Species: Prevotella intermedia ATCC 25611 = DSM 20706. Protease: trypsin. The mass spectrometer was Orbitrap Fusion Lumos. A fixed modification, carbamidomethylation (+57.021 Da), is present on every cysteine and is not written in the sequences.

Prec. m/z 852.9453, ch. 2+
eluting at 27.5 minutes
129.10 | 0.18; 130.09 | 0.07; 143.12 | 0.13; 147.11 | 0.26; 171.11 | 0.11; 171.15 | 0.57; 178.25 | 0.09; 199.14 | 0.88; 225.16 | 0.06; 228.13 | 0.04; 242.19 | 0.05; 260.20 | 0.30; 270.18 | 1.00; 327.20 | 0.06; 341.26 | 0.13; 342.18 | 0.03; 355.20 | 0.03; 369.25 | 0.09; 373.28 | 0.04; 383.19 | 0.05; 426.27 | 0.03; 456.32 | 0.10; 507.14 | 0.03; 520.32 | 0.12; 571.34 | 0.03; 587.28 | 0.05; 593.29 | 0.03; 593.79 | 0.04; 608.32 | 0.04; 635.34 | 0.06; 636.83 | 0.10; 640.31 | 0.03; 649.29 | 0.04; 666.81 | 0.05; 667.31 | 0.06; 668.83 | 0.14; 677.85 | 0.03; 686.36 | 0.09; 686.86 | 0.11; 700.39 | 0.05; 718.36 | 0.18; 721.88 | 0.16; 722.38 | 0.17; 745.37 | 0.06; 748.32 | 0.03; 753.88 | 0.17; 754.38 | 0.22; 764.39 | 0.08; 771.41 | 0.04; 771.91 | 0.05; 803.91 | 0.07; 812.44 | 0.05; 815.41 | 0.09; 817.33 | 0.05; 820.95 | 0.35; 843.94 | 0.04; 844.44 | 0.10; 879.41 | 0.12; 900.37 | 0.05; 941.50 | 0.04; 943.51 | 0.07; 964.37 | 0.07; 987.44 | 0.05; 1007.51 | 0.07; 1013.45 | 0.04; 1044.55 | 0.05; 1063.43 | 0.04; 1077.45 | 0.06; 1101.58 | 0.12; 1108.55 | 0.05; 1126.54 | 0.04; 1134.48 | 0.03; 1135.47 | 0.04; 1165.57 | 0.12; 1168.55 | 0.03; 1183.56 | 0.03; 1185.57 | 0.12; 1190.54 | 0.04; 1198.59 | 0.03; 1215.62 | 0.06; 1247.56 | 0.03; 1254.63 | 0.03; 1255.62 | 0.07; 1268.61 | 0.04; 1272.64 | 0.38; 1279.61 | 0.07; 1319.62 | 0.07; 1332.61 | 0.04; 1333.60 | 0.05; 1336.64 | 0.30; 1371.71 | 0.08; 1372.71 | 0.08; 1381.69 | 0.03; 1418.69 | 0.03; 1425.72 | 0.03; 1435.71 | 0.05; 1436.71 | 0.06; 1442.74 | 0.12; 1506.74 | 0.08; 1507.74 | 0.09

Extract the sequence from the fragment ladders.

The precursor has m/z 852.9453 and charge 2+, which gives a neutral mass of 1703.876 Da.

Here is the y series, read from the C-terminus and starting from water plus a proton (19.018):
y1 147.11: +128.09 = K
y2 260.20: +113.09 = L/I
y3 373.28: +113.08 = L/I
y4 520.32: +147.04 = M(+15.99)
y5 635.34: +115.02 = D
y6 764.39: +129.05 = E
y7 879.41: +115.02 = D
y8 1007.51: +128.10 = K
y9 1108.55: +101.04 = T
y10 1165.57: +57.02 = G
y11 1279.61: +114.04 = N
y12 1336.64: +57.03 = G
y13 1435.71: +99.07 = V
y14 1506.74: +71.03 = A
From the last y ion to the intact peptide (MH+): 198.14 = possibly V + V

b ladder, starting at 1.007 for a proton, read from the N-terminus:
b2 199.14: +198.13 = possibly V + V
b3 270.18: +71.04 = A
b4 369.25: +99.07 = V
b5 426.27: +57.02 = G
b 941.50: +515.23 = a stretch that the mass alone does not identify
b 1185.57: +244.07 = a gap (could be D + E, or M(+15.99) + P, in either order)
b 1332.61: +147.04 = M(+15.99)
What remains between the final b ion and the whole peptide (MH+, less water)? 354.26 = a stretch that the mass alone does not identify

So far the sequence reads [198.13 Da]AVGNGTKDEDM(ox)LLK, with masses in place of the unread parts. Read L as L or I.

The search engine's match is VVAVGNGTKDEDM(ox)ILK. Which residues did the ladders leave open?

- VV: calculated 198.137, observed 198.13
Whole peptide: calculated 1703.876 Da, measured 1703.876.

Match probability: 99%
Matched peaks:
y1-H2O: 129.10
y1-NH3: 130.09
int VA-CO: 143.12
y1: 147.11
int VA: 171.11
a2: 171.15
b2: 199.14
int AVG: 228.13
a3: 242.19
y2: 260.20
b3: 270.18
int VAVG: 327.20
a4: 341.26
int AVGN: 342.18
b4: 369.25
y3: 373.28
b5: 426.27
y4-CH4SO: 456.32
int DEDM(ox): 507.14
y4: 520.32
y5-CH4SO: 571.34
b12^2: 593.29
b12^2 M+1: 593.79
y11-CH4SO^2: 608.32
y5: 635.34
y12-CH4SO^2: 636.83
y11^2: 640.31
b13^2: 666.81
b13^2 M+1: 667.31
y12^2: 668.83
y13-CH4SO^2: 686.36
y13-CH4SO^2 M+1: 686.86
y6-CH4SO: 700.39
y13^2: 718.36
y14-CH4SO^2: 721.88
y14-CH4SO^2 M+1: 722.38
y14-NH3^2: 745.37
y14^2: 753.88
y14^2 M+1: 754.38
y6: 764.39
y7-CH4SO: 815.41
parent-CH4SO^2: 820.95
parent-H2O^2: 843.94
parent-NH3^2: 844.44
y7: 879.41
b10: 941.50
y8-CH4SO: 943.51
y8: 1007.51
y9-CH4SO: 1044.55
y10-CH4SO: 1101.58
y9: 1108.55
y10: 1165.57
b12-NH3: 1168.55
b12: 1185.57
y11-CH4SO: 1215.62
b13-CH4SO: 1268.61
y12-CH4SO: 1272.64
y11: 1279.61
y12-NH3: 1319.62
b13: 1332.61
b13 M+1: 1333.60
y12: 1336.64
y13-CH4SO: 1371.71
y13-CH4SO M+1: 1372.71
b14-CH4SO: 1381.69
y13-NH3: 1418.69
y13: 1435.71
y13 M+1: 1436.71
y14-CH4SO: 1442.74
y14: 1506.74
y14 M+1: 1507.74